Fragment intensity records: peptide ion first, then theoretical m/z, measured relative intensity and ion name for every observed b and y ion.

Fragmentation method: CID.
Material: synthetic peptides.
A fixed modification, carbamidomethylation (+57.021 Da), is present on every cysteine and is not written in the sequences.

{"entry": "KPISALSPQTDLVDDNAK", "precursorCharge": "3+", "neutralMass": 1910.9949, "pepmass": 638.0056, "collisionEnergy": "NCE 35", "mass_to_charge": [218.15, 224.11, 226.15, 331.16, 332.19, 339.24, 387.70, 397.74, 426.27, 445.22, 447.22, 461.77, 495.74, 497.31, 512.30, 559.77, 562.25, 569.81, 608.30, 610.39, 626.35, 651.81, 661.32, 675.89, 697.42, 708.35, 733.40, 743.87, 774.40, 787.39, 790.91, 794.48, 843.93, 847.93, 883.45, 889.43, 892.46, 922.54, 990.47, 1023.58, 1118.53, 1138.61, 1215.59, 1251.69, 1302.62], "h": [7, 1, 32, 10, 27, 20, 37, 9, 17, 10, 80, 115, 59, 27, 112, 4, 516, 394, 585, 157, 999, 100, 738, 121, 477, 9, 67, 9, 219, 23, 41, 16, 12, 22, 64, 170, 20, 85, 147, 27, 11, 23, 11, 7, 3], "annotation": ["y2", "y4++", "b2", "y6++", "y3", "b3", "y7++", "b8++", "b4", "y8++", "y4", "b9++", "y9++", "b5", "b10++", "y10++", "y5", "b11++", "y11++", "b6", "b12++", "y12++", "y6", "b13++", "b7", "y13++", "b14++", "y14++", "y7", "y15++", "b15++", "b8", "y16++", "b16++", "b17++", "y8", "y17++", "b9", "y9", "b10", "y10", "b11", "y11", "b12", "y12"]}

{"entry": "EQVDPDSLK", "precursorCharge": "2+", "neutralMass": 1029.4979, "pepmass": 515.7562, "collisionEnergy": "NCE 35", "mass_to_charge": [147.11, 258.11, 260.20, 280.16, 347.23, 357.18, 387.21, 451.23, 462.26, 472.20, 559.31, 674.34, 684.28, 771.32, 773.40, 884.40, 901.46], "h": [4, 21, 14, 1, 30, 10, 22, 6, 19, 14, 999, 538, 4, 5, 227, 3, 1], "annotation": ["y1", "b2", "y2", "y5++", "y3", "b3", "y7++", "y8++", "y4", "b4", "y5", "y6", "b6", "b7", "y7", "b8", "y8"]}

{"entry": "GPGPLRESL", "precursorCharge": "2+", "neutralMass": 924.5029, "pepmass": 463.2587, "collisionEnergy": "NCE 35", "mass_to_charge": [132.10, 155.08, 212.10, 219.13, 289.67, 309.16, 309.18, 348.18, 354.20, 357.71, 386.22, 397.71, 422.24, 434.75, 504.28, 578.34, 617.36, 707.38, 714.41, 771.44, 794.42, 868.49], "h": [29, 166, 184, 148, 46, 25, 25, 82, 68, 343, 999, 732, 127, 545, 212, 176, 112, 253, 402, 754, 250, 1], "annotation": ["y1", "b2", "b3", "y2", "b6++", "b4", "y5++", "y3", "b7++", "y6++", "y7++", "b8++", "b5", "y8++", "y4", "b6", "y5", "b7", "y6", "y7", "b8", "y8"]}

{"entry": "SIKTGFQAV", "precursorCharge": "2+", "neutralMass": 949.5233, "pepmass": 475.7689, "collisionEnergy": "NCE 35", "mass_to_charge": [189.12, 201.12, 244.15, 317.18, 329.22, 375.71, 381.71, 417.23, 430.27, 432.25, 464.25, 487.29, 521.27, 622.32, 634.36, 750.41, 762.41, 833.45, 863.50], "h": [183, 287, 4, 55, 160, 13, 189, 979, 38, 14, 50, 50, 20, 320, 133, 999, 399, 310, 1], "annotation": ["y2", "b2", "b5++", "y3", "b3", "y7++", "b7++", "b8++", "b4", "y8++", "y4", "b5", "y5", "y6", "b6", "y7", "b7", "b8", "y8"]}

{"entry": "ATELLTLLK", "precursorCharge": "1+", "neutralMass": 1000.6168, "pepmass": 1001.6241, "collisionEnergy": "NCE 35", "mass_to_charge": [302.13, 373.28, 415.22, 474.33, 528.30, 587.41, 629.35, 700.50, 742.43, 829.54, 855.52, 930.59], "h": [45, 368, 379, 955, 532, 434, 793, 800, 999, 205, 492, 43], "annotation": ["b3", "y3", "b4", "y4", "b5", "y5", "b6", "y6", "b7", "y7", "b8", "y8"]}

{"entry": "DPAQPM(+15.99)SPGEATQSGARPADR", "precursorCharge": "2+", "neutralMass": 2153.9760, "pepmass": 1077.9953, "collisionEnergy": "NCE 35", "mass_to_charge": [361.18, 412.18, 458.24, 509.24, 565.29, 614.34, 629.81, 656.27, 658.32, 685.37, 706.85, 742.40, 743.30, 750.36, 829.43, 840.36, 849.38, 872.41, 897.38, 933.43, 936.44, 957.49, 971.96, 990.94, 1020.48, 1026.42, 1058.53, 1097.46, 1129.57, 1315.63, 1326.56, 1412.69, 1413.60, 1470.62, 1499.72, 1541.65, 1697.75, 1865.84, 1871.87, 1980.87], "h": [1, 2, 11, 1, 1, 1, 1, 2, 1, 2, 2, 3, 1, 2, 1, 9, 1, 12, 2, 4, 12, 3, 72, 6, 999, 5, 2, 1, 9, 1, 1, 2, 1, 1, 1, 1, 4, 17, 1, 21], "annotation": ["y3", "b4", "y4", "b5", "y11++", "y5", "y12++", "b6", "y13++", "y6", "y14++", "y7", "b7", "y15++", "y8", "b8", "b17++", "y17++", "b9", "b19++", "y18++", "y9", "y19++", "b20++", "y20++", "b10", "y10", "b11", "y11", "y13", "b13", "y14", "b14", "b15", "y15", "b16", "b17", "b19", "y18", "b20"]}

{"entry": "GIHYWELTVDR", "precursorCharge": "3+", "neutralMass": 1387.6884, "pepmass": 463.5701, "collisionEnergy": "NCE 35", "mass_to_charge": [171.11, 175.12, 195.11, 236.12, 245.63, 290.15, 302.18, 308.17, 329.16, 366.70, 389.21, 393.68, 450.22, 471.24, 490.26, 500.75, 541.27, 550.28, 603.35, 609.80, 657.31, 666.34, 732.39, 786.36, 899.44, 1000.49], "h": [24, 63, 45, 23, 265, 155, 191, 50, 40, 133, 400, 79, 999, 12, 662, 425, 73, 138, 258, 57, 51, 194, 72, 169, 51, 13], "annotation": ["b2", "y1", "y3++", "b4++", "y4++", "y2", "y5++", "b3", "b5++", "y6++", "y3", "b6++", "b7++", "b4", "y4", "b8++", "y8++", "b9++", "y5", "y9++", "b5", "y10++", "y6", "b6", "b7", "b8"]}

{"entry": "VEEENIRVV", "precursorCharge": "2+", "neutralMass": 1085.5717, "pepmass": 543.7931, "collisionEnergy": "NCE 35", "mass_to_charge": [217.15, 229.12, 300.70, 358.16, 365.22, 373.26, 429.74, 435.72, 485.25, 486.34, 487.20, 494.26, 600.38, 601.25, 714.33, 729.43, 858.47, 870.43, 969.50, 987.51], "h": [120, 356, 2, 97, 18, 674, 127, 236, 999, 228, 157, 127, 205, 125, 228, 220, 823, 337, 64, 52], "annotation": ["y2", "b2", "y5++", "b3", "y6++", "y3", "y7++", "b7++", "b8++", "y4", "b4", "y8++", "y5", "b5", "b6", "y6", "y7", "b7", "b8", "y8"]}

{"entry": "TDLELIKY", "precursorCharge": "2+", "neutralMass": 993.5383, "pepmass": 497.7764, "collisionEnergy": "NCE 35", "mass_to_charge": [182.08, 217.08, 310.18, 330.17, 333.20, 389.74, 407.24, 423.26, 459.21, 536.34, 572.29, 665.39, 685.38, 778.47, 813.47, 893.50], "h": [451, 171, 554, 84, 3, 48, 130, 199, 131, 224, 262, 245, 999, 424, 535, 16], "annotation": ["y1", "b2", "y2", "b3", "y5++", "y6++", "b7++", "y3", "b4", "y4", "b5", "y5", "b6", "y6", "b7", "y7"]}

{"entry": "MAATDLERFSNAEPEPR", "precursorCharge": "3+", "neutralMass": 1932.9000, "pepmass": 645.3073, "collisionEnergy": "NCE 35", "mass_to_charge": [201.11, 203.08, 249.64, 272.17, 274.12, 314.16, 349.68, 375.17, 401.21, 406.70, 444.72, 450.21, 490.20, 498.27, 518.25, 523.75, 561.77, 601.80, 603.28, 618.79, 627.31, 654.31, 666.32, 698.35, 718.83, 722.86, 732.32, 767.35, 780.38, 812.39, 830.90, 831.88, 866.42, 880.40, 888.42, 899.42, 901.94, 1035.49, 1046.49, 1122.52, 1202.59, 1236.57, 1307.60, 1331.63, 1436.65, 1444.72, 1533.70], "h": [5, 35, 49, 101, 51, 6, 8, 30, 13, 13, 28, 20, 39, 707, 38, 25, 43, 100, 52, 124, 320, 120, 145, 111, 717, 183, 35, 25, 285, 80, 439, 88, 999, 14, 34, 35, 354, 35, 24, 35, 1, 9, 10, 1, 28, 1, 1], "annotation": ["y3++", "b2", "y4++", "y2", "b3", "y5++", "y6++", "b4", "y3", "y7++", "b8++", "y8++", "b5", "y4", "b9++", "y9++", "b10++", "y10++", "b6", "b11++", "y5", "b12++", "y11++", "y6", "b13++", "y12++", "b7", "b14++", "y13++", "y7", "y14++", "b15++", "y15++", "b16++", "b8", "y8", "y16++", "b9", "y9", "b10", "y10", "b11", "b12", "y11", "b13", "y12", "b14"]}

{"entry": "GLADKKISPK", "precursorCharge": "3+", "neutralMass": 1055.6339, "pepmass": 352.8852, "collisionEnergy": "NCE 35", "mass_to_charge": [147.11, 171.11, 222.64, 242.15, 243.14, 244.17, 286.69, 307.19, 331.20, 357.18, 363.73, 407.25, 408.25, 443.77, 444.28, 455.77, 485.27, 500.31, 572.38, 613.37, 700.47, 726.45, 813.48], "h": [9, 111, 12, 23, 2, 17, 12, 4, 24, 7, 6, 3, 32, 999, 999, 5, 4, 8, 68, 8, 1, 1, 1], "annotation": ["y1", "b2", "y4++", "b3", "b5++", "y2", "y5++", "b6++", "y3", "b4", "b7++", "b8++", "y7++", "y8++", "y4", "b9++", "b5", "y9++", "y5", "b6", "y6", "b7", "b8"]}

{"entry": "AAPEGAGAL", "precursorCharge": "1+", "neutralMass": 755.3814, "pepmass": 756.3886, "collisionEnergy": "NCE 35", "mass_to_charge": [240.13, 260.16, 331.20, 369.18, 388.22, 426.20, 497.24, 554.26, 614.31, 625.29, 685.35], "h": [1, 5, 23, 5, 20, 31, 153, 359, 670, 999, 6], "annotation": ["b3", "y3", "y4", "b4", "y5", "b5", "b6", "b7", "y7", "b8", "y8"]}

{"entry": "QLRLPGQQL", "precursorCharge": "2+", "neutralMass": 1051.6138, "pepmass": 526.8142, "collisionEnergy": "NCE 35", "mass_to_charge": [242.15, 260.16, 304.70, 333.21, 397.24, 398.25, 406.24, 445.24, 461.27, 462.78, 511.34, 542.29, 608.39, 655.38, 665.41, 793.47, 811.48, 921.53, 924.56], "h": [163, 123, 2, 62, 122, 81, 85, 36, 999, 10, 417, 611, 17, 94, 28, 295, 120, 11, 2], "annotation": ["b2", "y2", "b5++", "b6++", "b7++", "b3", "y7++", "y4", "b8++", "y8++", "b4", "y5", "b5", "y6", "b6", "b7", "y7", "b8", "y8"]}

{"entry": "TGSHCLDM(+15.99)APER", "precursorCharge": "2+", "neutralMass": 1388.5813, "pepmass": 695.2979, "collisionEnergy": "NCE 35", "mass_to_charge": [246.11, 304.16, 383.17, 386.16, 401.21, 424.20, 472.25, 495.19, 504.22, 543.20, 572.75, 608.24, 616.26, 619.29, 644.77, 656.28, 734.31, 771.31, 847.40, 918.34, 989.38, 1007.43, 1086.43, 1144.49, 1215.48, 1231.52, 1288.54], "h": [16, 19, 158, 10, 349, 10, 233, 15, 24, 211, 999, 35, 352, 640, 108, 200, 371, 659, 435, 113, 268, 729, 12, 29, 108, 8, 3], "annotation": ["b3", "y2", "b4", "b7++", "y3", "y7++", "y4", "b9++", "y8++", "b5", "y9++", "b11++", "y10++", "y5", "y11++", "b6", "y6", "b7", "y7", "b8", "b9", "y8", "b10", "y9", "b11", "y10", "y11"]}